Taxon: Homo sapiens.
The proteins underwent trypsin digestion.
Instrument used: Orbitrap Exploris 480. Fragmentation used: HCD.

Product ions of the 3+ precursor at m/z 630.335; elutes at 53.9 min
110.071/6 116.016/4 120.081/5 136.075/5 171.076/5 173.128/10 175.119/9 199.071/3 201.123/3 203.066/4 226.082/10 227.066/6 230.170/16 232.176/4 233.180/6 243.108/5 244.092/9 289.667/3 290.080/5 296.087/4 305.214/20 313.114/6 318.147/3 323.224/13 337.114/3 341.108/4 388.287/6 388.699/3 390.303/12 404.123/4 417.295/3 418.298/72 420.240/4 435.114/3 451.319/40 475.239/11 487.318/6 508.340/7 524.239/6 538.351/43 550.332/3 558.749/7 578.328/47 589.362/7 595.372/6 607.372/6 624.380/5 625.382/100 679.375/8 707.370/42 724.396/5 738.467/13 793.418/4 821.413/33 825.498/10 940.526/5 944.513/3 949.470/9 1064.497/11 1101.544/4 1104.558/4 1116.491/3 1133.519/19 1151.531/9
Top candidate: (+304.21)-IC(+57.02)ENQDSISSK(+304.21) (99%)
Protein's organism: Homo sapiens; Peptide ends: one end was not made by the enzyme; Residues whose order the peaks leave open: none
Annotation:
173.128	internal-SI-CO
201.123	internal-SI
203.066	internal-DS
226.082	internal-EN-H2O
243.108	internal-NQ
244.092	internal-EN
290.080	internal-C(+57.02)E
305.214	cleaved tag
390.303	a1
404.123	internal-C(+57.02)EN
418.298	b1
451.319	y1
538.351	y2
550.332	a2
578.328	b2
607.372	y3-H2O
625.382	y3
679.375	a3
707.370	b3
738.467	y4
793.418	a4
821.413	b4
825.498	y5
940.526	y6
949.470	b5
1064.497	b6
1133.519	b7-H2O
1151.531	b7